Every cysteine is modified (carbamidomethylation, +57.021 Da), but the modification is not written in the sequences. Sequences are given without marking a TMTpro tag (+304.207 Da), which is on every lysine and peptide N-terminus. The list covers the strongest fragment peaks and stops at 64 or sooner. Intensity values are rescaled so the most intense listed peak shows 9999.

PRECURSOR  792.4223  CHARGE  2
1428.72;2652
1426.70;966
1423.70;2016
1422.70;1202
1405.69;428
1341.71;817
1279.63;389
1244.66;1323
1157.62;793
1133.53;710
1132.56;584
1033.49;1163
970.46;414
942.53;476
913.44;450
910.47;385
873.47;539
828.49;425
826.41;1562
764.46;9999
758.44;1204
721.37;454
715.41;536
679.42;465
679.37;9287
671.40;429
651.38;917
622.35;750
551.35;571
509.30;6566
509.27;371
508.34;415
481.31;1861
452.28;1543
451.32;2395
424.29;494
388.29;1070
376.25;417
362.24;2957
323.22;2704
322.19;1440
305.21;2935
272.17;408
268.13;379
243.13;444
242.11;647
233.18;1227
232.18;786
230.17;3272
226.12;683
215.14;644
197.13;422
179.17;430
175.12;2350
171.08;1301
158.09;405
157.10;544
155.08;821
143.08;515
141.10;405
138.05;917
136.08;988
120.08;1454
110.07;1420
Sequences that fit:
- FVCN(+0.98)SGYK, probability 99%
Precursor error: -0.6 ppm | Backbone bonds with an ion: 7 of 7 | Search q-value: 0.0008 | Protein's organism: Homo sapiens | Neutral mass: 1582.830 Da
Peak labels:
120.08	imm F
136.08	imm Y
305.21	intact tag
424.29	a1
451.32	y1
452.28	b1
551.35	b2
671.40	y3
758.44	y4
826.41	b4
873.47	y5
913.44	b5
970.46	b6
1033.49	y6
1132.56	y7
1133.53	b7

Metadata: The sample was prepared from Homo sapiens. Peptides were generated by digestion with trypsin. MS2 spectra: HCD, acquired on Orbitrap Exploris 480.